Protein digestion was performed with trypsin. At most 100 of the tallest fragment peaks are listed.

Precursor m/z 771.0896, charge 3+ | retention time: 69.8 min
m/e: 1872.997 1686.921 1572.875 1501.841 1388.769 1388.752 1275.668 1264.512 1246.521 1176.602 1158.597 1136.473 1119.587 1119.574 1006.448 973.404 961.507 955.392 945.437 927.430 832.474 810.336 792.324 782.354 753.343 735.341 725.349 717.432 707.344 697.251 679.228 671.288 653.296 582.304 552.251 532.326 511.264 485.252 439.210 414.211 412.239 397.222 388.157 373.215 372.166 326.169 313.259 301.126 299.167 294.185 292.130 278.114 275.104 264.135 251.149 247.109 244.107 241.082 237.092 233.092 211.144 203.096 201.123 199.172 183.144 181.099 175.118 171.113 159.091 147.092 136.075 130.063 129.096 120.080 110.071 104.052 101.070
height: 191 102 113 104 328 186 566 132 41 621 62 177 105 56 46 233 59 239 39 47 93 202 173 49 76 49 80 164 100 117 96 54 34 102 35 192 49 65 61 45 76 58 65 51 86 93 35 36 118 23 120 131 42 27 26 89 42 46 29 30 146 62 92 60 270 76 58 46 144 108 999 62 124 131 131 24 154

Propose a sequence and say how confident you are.
- LDPLWNAIIVGGTEDGKPFLR | secure

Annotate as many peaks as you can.
mz,ion
1176.602,y11
1275.668,y12
532.326,y4
1872.997,y17
1388.752,y13
717.432,y6
159.091,Imm-W
120.080,Imm-F
1572.875,y15
1501.841,y14
582.304,PLWNA internal
1686.921,y16
326.169,b3
832.474,y7
201.123,a2
372.166,WNA internal
485.252,LWNA internal
1158.597,y11-H2O
961.507,y8
175.118,y1
397.222,PLW internal
1119.574,y10
511.264,PLWN internal
414.211,LWN internal

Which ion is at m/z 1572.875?
The peak at m/z 1572.875 is y15: the last 15 residues (AIIVGGTEDGKPFLR), charge 1+.

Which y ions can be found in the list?
y1, y4, y6, y7, y8, y10, y11, y12, y13, y14, y15, y16 and y17.